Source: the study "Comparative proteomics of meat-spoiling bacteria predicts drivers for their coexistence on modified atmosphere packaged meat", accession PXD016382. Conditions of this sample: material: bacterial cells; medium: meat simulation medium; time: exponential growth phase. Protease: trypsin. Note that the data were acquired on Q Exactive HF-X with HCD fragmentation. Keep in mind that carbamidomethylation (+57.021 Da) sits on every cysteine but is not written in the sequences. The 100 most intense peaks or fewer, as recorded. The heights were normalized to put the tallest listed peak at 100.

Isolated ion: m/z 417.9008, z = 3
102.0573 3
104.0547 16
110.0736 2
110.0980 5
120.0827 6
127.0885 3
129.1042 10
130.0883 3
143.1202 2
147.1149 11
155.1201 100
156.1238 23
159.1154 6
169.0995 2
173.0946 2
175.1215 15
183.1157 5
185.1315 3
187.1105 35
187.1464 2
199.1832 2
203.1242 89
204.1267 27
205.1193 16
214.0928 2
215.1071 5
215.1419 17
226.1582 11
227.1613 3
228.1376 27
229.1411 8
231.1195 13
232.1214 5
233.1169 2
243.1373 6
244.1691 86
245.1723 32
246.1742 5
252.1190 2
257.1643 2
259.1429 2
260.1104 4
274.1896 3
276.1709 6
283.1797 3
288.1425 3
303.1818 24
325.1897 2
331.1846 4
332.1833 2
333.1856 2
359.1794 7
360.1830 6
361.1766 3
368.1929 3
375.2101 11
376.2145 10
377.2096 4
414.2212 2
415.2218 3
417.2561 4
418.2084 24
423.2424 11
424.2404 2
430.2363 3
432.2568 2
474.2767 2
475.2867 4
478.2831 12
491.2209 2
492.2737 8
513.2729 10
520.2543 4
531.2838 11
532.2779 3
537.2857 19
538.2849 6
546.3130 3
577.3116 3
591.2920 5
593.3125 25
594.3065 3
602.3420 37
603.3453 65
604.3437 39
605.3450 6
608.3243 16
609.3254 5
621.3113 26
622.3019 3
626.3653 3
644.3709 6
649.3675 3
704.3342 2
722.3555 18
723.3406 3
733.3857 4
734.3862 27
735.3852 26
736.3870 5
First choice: KTAETLANFTR [0.90]
Mods: none | Molecular formula: C54H90N16O18 | Calculated monoisotopic mass: 1250.6619 Da | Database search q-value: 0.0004 | Neutral mass: 1250.681 Da | Residues whose order the peaks leave open: K1-E4
Peak annotations: 102.0573 imm(E), 120.0827 imm(F), 175.1215 y1+, 259.1429 y2-NH3+, 276.1709 y2+, 283.1797 b3-H2O+, 423.2424 y3+, 430.2363 b4+, 513.2729 b5-H2O+, 520.2543 y4-NH3+, 531.2838 b5+, 537.2857 y4+, 538.2849 y4+ 13C, 591.2920 y5-NH3+, 608.3243 y5+, 609.3254 y5+ 13C, 626.3653 b6-H2O+, 644.3709 b6+
Probable second peptide in the scan: VMGAVMPK, 2+, precursor 416.73. Ions: 147.1149 y1+, 231.1195 b2+, 244.1691 y2+, 288.1425 b3+, 359.1794 b4+, 375.2101 y3+, 602.3420 y6+, 733.3857 y7+